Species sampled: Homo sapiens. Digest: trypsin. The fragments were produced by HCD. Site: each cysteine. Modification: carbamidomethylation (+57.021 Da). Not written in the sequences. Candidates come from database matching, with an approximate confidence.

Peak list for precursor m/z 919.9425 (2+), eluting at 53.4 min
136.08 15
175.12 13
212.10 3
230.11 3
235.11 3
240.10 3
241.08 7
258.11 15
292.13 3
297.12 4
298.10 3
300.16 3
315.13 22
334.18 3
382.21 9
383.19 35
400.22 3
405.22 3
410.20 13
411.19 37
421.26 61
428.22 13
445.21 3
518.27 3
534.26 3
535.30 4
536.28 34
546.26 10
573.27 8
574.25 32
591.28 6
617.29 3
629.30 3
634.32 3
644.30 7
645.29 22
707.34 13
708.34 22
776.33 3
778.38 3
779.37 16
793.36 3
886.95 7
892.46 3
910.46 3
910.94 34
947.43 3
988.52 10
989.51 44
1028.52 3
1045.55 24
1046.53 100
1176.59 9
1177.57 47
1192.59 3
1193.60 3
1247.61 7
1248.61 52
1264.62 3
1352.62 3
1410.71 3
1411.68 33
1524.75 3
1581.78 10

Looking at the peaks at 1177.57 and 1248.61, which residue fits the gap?
Gap of 71.04 observed, consistent with residue mass 71.04 for alanine (A).

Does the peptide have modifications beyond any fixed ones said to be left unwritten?
Yes (deamidation on N14).

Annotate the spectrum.
y1 (175.12), y3 (421.26), y4 (536.28), y6 (708.34), y7 (779.37), y8 (892.46), y9 (989.51), y10 (1046.53), y11 (1177.57), y12 (1248.61), y13 (1411.68), y14 (1524.75), y15 (1581.78), b2 (258.11), b3 (315.13), b4 (428.22), b5 (591.28), b7 (793.36), b9 (947.43), y4-H2O (518.27), y10-H2O (1028.52), b2-H2O (240.10), b2-NH3 (241.08), b3-H2O (297.12), b3-NH3 (298.10), b4-H2O (410.20), b4-NH3 (411.19), b5-H2O (573.27), b5-NH3 (574.25), b6-H2O (644.30), b6-NH3 (645.29), b7-NH3 (776.33), a2 (230.11), a4 (400.22), p-H2O²⁺ (910.94), internal-YA (235.11), internal-EGL (300.16), internal-GLY (334.18), internal-GLYA (405.22), Imm-Y (136.08)

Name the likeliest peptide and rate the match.
* QEGLYAMGPLAGDN(deam)FVR	99%